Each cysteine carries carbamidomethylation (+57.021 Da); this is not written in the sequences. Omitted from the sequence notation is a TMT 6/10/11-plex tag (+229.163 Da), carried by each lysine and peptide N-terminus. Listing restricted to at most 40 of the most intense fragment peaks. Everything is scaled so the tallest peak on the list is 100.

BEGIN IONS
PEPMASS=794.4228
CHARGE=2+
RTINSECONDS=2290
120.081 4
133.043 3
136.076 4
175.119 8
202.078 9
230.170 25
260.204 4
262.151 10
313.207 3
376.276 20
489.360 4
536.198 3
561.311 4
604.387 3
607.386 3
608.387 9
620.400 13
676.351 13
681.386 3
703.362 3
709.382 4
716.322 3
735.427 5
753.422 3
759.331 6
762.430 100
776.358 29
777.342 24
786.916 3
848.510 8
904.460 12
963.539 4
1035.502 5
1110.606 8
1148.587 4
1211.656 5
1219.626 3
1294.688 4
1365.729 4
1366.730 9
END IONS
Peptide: M[Oxidation]TFDIDMIK
Confidence: probable
Other candidates: nothing close
Calculated mass: 1586.8454 Da
Bonds covered: 8 of 8
What each peak is: 120.081: Imm-F; 230.170: whole tag; 376.276: y1; 489.360: y2; 620.400: y3; 676.351: b4-CH4SO; 735.427: y4; 762.430: precursor-CH4SO++; 848.510: y5; 904.460: b6-CH4SO; 963.539: y6; 1035.502: b7-CH4SO; 1110.606: y7; 1148.587: b8-CH4SO; 1211.656: y8

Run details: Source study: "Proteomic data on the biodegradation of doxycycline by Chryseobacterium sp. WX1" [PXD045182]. The sample was prepared from Chryseobacterium sp. P567. The sample: strain: WX1; material: cells; time: 24 h; medium: doxycycline degradation medium. Cleaved with trypsin. The mass spectrometer used was Orbitrap Exploris 480, with HCD as the fragmentation method.